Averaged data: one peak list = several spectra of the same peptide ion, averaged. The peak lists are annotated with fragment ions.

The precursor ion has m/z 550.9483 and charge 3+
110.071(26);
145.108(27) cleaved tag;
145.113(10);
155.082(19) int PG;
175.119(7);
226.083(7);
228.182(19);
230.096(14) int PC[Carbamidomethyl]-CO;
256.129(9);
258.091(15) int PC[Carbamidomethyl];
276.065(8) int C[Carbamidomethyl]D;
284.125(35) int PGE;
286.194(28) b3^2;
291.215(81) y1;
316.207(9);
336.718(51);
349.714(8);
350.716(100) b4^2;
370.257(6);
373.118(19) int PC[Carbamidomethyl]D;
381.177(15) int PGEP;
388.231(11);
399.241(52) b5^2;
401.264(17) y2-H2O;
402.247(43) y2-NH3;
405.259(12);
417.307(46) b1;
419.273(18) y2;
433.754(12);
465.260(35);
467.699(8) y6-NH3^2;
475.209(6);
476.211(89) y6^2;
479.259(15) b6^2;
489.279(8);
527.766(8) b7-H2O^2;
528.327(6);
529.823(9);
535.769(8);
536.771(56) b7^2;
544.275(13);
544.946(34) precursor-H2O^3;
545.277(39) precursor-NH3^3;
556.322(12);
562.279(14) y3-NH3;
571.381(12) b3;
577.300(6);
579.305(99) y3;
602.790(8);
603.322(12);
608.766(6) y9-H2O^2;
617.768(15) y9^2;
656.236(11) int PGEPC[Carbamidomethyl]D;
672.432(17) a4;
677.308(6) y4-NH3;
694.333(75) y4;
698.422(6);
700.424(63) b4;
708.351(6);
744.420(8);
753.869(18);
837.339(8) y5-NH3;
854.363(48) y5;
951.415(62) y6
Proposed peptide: [iTRAQ4plex]-K[iTRAQ4plex]PGEPC[Carbamidomethyl]DC[Carbamidomethyl]QK[iTRAQ4plex] [99%]
Chemical formula: C60[13C]9H115N18[15N]3O21S2 | Matched intensity: 78% | Bonds covered: 8 of 9 | Residues whose order the peaks leave open: P2-G3

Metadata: The sample is from Plasmodium falciparum. Fragmentation | HCD.